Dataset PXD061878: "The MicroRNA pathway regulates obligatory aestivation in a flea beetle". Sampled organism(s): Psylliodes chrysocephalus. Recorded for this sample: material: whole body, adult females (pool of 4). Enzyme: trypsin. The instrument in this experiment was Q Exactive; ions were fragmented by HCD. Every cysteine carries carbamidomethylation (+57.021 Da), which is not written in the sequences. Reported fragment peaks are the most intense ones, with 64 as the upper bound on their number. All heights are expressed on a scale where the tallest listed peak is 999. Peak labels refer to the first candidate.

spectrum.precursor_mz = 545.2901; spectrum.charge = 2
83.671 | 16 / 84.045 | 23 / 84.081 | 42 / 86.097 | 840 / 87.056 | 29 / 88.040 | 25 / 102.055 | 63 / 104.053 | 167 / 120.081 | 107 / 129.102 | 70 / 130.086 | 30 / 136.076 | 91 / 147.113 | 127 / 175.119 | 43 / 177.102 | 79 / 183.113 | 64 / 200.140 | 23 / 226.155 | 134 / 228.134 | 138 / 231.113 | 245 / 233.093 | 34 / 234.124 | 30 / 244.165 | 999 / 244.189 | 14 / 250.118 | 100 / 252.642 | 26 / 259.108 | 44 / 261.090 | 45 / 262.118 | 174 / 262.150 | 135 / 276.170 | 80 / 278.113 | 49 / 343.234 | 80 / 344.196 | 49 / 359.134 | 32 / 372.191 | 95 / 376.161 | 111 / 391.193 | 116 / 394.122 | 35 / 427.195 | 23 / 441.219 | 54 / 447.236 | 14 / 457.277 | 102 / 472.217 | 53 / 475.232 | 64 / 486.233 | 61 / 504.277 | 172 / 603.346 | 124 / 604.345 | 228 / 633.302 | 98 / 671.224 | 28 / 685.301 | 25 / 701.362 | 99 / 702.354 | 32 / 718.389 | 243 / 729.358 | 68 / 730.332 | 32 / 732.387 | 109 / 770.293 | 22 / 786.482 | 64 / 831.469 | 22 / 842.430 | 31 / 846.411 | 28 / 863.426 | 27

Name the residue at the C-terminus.
That is lysine (K).

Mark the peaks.
m/z 84.045: a1
m/z 84.081: K-NH3 immonium
m/z 86.097: L/I immonium
m/z 87.056: N immonium
m/z 120.081: F immonium
m/z 129.102: y1-H2O
m/z 130.086: y1-NH3
m/z 147.113: y1
m/z 200.140: internal LN-CO
m/z 226.155: y2-H2O
m/z 228.134: internal LN
m/z 231.113: a2
m/z 234.124: internal NF-CO
m/z 244.165: y2
m/z 259.108: b2
m/z 262.118: internal NF
m/z 343.234: y3
m/z 344.196: a3
m/z 372.191: b3
m/z 376.161: internal NFN
m/z 457.277: y4
m/z 475.232: internal NFNV
m/z 486.233: b4
m/z 604.345: y5
m/z 633.302: b5
m/z 701.362: y6-NH3
m/z 718.389: y6
m/z 831.469: y7
m/z 846.411: b7

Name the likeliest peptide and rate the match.
(pyro)-QFLNFNVPK
Assignment confidence: 0.99
Could also be: none

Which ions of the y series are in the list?
y1, y2, y3, y4, y5, y6 and y7.

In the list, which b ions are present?
b2, b3, b4, b5 and b7.

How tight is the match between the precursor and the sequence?
We calculate m/z 545.2900, so the error is +0.2 ppm.

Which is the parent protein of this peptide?
Apolipophorin (PSYICH_LOCUS3168, A0A9P0CET2), residues 592 to 600.